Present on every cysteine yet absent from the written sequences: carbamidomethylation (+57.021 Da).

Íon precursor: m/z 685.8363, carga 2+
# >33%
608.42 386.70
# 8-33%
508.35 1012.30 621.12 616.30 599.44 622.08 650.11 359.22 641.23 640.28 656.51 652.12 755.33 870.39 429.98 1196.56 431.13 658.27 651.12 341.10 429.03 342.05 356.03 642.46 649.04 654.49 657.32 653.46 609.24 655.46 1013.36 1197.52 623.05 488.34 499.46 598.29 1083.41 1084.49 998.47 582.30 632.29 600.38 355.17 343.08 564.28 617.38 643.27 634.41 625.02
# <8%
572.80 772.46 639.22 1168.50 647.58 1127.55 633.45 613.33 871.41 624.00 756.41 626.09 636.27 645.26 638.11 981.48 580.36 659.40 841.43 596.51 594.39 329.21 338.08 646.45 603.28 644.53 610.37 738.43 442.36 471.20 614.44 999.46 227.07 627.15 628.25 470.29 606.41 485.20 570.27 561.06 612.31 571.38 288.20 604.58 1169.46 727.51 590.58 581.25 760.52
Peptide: [Delta:H(2)C(2)]-EAEQDRQEALR
Estimated confidence: fairly high, 90%
Other possibilities: none
PTMs: an acetaldehyde adduct on the N-terminus
Intensity explained: 41%
Precursor neutral mass: 1369.658 Da
Stretches of unproven order: Q4-D5
Assigned peaks:
- y10++, 608.42
- y6++, 386.70
- y8++, 508.35
- b8, 1012.30
- y5, 616.30
- y3, 359.22
- b6, 755.33
- y7-NH3, 870.39
- b10, 1196.56
- b3, 356.03
- b8 iso1, 1013.36
- b10 iso1, 1197.52
- y4, 488.34
- y5-H2O, 598.29
- b9, 1083.41
- y8-NH3, 998.47
- y5 iso1, 617.38
- y9++, 572.80
- y6, 772.46
- a10, 1168.50
- y9-NH3, 1127.55
- y7-NH3 iso1, 871.41
- b6 iso1, 756.41
- b3-H2O, 338.08
- y4-NH3, 471.20
- y8-NH3 iso1, 999.46
- b2, 227.07
- y4-H2O, 470.29
- y2, 288.20

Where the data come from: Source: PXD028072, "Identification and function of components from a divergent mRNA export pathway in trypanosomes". Biological source: Trypanosoma cruzi Dm28c. Recorded for this sample: strain: Dm28c; genotype: wild type. Digest: trypsin. The experiment used LTQ Orbitrap XL ETD as its mass spectrometer. The fragment scans are low resolution (about ±0.5 m/z).